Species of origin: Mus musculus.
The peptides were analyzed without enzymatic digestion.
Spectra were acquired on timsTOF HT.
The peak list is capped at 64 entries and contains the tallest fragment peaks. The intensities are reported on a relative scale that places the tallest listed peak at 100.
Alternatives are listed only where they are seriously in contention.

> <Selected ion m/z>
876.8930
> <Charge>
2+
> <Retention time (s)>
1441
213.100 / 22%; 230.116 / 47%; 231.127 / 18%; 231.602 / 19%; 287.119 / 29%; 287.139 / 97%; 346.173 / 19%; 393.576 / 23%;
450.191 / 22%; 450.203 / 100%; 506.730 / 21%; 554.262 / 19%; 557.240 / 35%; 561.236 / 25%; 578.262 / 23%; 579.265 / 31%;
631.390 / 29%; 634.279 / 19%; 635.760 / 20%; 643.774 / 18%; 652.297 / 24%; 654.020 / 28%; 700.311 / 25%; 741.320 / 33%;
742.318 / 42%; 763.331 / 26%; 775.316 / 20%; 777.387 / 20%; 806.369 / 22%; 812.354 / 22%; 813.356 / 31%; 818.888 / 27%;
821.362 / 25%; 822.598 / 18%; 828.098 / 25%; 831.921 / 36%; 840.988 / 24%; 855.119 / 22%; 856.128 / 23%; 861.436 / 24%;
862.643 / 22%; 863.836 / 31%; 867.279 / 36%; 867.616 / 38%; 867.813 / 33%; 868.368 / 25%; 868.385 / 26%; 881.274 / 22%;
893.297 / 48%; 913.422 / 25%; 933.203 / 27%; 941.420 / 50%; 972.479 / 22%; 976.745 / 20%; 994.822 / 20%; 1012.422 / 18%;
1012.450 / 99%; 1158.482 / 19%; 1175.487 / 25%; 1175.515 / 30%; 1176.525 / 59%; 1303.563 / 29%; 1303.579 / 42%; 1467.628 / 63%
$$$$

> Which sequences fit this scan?
(+42.01)-VDYHAANQAYQYGPN
Estimated confidence: 95%

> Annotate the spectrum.
230.116: y2
287.139: y3
450.203: y4
506.730: b9²⁺
557.240: b4
561.236: y5-NH3
578.262: y5
579.265: b10-H2O²⁺
643.774: b11-NH3²⁺
652.297: b11²⁺
741.320: y6
812.354: y7
813.356: b7
868.368: parent-NH3²⁺
913.422: a8
941.420: b8
1012.450: b9
1158.482: b10-NH3
1175.515: b10
1303.563: b11